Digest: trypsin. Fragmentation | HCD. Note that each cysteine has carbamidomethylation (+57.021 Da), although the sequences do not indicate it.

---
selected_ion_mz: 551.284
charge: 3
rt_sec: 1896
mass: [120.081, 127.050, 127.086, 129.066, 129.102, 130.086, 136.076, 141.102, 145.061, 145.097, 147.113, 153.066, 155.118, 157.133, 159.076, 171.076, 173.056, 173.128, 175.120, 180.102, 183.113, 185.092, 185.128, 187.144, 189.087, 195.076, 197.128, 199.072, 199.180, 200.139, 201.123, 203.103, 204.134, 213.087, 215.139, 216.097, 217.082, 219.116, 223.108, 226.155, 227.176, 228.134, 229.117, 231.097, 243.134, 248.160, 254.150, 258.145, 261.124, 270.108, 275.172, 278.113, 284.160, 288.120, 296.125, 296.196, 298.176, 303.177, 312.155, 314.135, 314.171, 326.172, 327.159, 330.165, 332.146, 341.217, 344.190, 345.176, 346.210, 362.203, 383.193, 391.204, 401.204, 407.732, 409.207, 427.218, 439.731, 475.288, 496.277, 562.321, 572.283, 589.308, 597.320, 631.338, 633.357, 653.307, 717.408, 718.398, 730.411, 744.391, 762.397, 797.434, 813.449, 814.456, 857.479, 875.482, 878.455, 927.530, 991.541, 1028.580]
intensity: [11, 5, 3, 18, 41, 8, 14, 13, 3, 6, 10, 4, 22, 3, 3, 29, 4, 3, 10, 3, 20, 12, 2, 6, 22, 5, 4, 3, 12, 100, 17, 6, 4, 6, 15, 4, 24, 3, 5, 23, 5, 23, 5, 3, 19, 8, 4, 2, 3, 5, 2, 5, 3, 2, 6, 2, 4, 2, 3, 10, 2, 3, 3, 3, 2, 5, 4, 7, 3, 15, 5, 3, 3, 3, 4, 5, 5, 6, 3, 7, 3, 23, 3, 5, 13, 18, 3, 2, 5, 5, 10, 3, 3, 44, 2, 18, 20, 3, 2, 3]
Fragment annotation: {"175.120": "y1 +R", "653.307": "y5", "327.159": "y5^2", "391.204": "y6^2 +K", "878.455": "y7 +P", "439.731": "y7^2", "991.541": "y8 +L", "496.277": "y8^2", "597.320": "y10^2 +TT", "217.082": "b2 +TD", "330.165": "b3 +L", "589.308": "y5-64", "717.408": "y6-64", "814.456": "y7-64", "407.732": "y7-64^2", "199.072": "b2-18", "312.155": "b3-18", "189.087": "a2", "136.076": "imm Y"}
Best candidate: TDLETTLPKPYM[Oxidation]AR - firm, 99%
Molecular formula: C72H118N18O24S; Monoisotopic mass: 1650.8287 Da; Share of listed intensity explained: 23%; Cleavages seen: 8 of 13; Precursor neutral mass: 1650.830 Da
Looks chimeric with: NILEASLNTK, 2+, precursor 551.81. Ions: y1 147.113, b2 228.134, y2 248.160, b3 341.217, y3 362.203, y4 475.288, y5 562.321, y6 633.357, y7 762.397, y8 875.482